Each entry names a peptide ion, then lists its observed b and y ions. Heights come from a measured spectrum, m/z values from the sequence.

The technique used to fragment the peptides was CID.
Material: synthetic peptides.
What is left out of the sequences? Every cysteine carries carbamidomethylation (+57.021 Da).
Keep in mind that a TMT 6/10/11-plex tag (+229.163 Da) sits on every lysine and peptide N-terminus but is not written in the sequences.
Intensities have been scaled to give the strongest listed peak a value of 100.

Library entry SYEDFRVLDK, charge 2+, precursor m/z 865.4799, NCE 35
317.202 3 b1
376.276 86 y1
480.266 3 b2
491.303 6 y2
503.816 40 y6²⁺
561.329 5 y7²⁺
604.387 4 y3
609.308 11 b3
620.332 2 b8²⁺
625.851 3 y8²⁺
677.846 43 b9²⁺
703.455 8 y4
707.382 3 y9²⁺
724.335 100 b4
1006.625 79 y6
1027.505 4 b6
1121.652 7 y7
1126.573 3 b7
1239.657 6 b8
1250.694 1 y8
1354.684 99 b9
1413.758 2 y9

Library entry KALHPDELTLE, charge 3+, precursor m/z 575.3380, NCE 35
261.145 14 y2
454.808 63 b4²⁺
560.848 20 b6²⁺
604.319 3 y5
625.369 17 b7²⁺
681.911 66 b8²⁺
732.435 100 b9²⁺
788.977 51 b10²⁺
816.399 6 y7

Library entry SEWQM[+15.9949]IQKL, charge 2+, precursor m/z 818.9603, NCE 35
446.245 100 b2
489.360 50 y2
617.418 100 y3
632.324 50 b3
730.502 100 y4
753.413 100 b8²⁺
760.383 100 b4